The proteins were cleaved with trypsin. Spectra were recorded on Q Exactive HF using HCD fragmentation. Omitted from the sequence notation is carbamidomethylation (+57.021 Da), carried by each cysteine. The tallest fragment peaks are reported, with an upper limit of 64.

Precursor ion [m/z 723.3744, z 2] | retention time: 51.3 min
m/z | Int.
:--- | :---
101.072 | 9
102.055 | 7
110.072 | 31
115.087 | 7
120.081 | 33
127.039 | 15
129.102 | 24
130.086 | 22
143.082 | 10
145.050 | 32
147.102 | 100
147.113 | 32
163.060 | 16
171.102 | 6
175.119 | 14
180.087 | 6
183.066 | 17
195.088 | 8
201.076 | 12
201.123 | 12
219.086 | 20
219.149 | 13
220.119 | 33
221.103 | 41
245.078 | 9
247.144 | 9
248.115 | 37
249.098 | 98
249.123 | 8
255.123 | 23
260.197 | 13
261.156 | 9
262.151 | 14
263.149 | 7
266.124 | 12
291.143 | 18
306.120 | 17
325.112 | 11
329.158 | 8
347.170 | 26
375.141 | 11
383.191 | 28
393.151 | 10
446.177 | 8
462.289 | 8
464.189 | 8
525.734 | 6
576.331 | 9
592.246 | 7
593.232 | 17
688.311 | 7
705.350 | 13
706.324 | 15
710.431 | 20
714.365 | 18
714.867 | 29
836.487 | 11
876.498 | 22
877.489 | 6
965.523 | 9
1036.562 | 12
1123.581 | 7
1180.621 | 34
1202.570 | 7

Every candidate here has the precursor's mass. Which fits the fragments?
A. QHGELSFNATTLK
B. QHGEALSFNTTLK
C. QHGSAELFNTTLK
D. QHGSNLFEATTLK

Candidate C.

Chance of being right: 99%
Fragment annotation:
m/z 101.072: a1
m/z 102.055: immonium E
m/z 110.072: immonium H
m/z 120.081: immonium F
m/z 129.102: y1-H2O
m/z 130.086: y1-NH3
m/z 147.113: y1
m/z 195.088: HG internal
m/z 248.115: b2-H2O
m/z 249.098: b2-NH3
m/z 260.197: y2
m/z 266.124: b2
m/z 306.120: b3-NH3
m/z 393.151: b4-NH3
m/z 462.289: y4
m/z 464.189: b5-NH3
m/z 576.331: y5
m/z 592.246: b6-H2O
m/z 593.232: b6-NH3
m/z 706.324: b7-NH3
m/z 714.365: prec-H2O++
m/z 714.867: prec-NH3++
m/z 836.487: y7
m/z 965.523: y8
m/z 1036.562: y9
m/z 1123.581: y10
m/z 1180.621: y11